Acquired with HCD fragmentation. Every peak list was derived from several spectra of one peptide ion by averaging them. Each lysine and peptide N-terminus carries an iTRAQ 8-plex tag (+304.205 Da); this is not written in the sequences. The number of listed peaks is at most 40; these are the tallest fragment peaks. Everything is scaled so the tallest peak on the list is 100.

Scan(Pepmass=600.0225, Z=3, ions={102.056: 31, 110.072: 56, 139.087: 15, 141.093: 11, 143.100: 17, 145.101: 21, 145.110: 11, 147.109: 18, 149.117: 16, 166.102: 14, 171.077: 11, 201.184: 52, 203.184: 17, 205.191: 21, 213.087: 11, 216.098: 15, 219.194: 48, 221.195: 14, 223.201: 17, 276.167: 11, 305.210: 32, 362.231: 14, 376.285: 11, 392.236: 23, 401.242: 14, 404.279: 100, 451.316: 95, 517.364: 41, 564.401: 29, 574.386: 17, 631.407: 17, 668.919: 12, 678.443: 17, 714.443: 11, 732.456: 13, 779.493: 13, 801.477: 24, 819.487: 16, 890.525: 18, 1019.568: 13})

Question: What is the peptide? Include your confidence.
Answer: VIGGTSAETNLK - 99%

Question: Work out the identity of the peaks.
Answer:
ion	m/z
b1	404.28
y1	451.32
b2	517.36
intact tag	305.21
immonium E	102.06
y2	564.40
b6-H2O	801.48
b7	890.53
b4	631.41
b3	574.39
y3	678.44
b6	819.49
int TN	216.10
y4	779.49
b5	732.46
b8	1019.57
a1	376.29
b5-H2O	714.44

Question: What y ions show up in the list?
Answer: y1, y2, y3 and y4.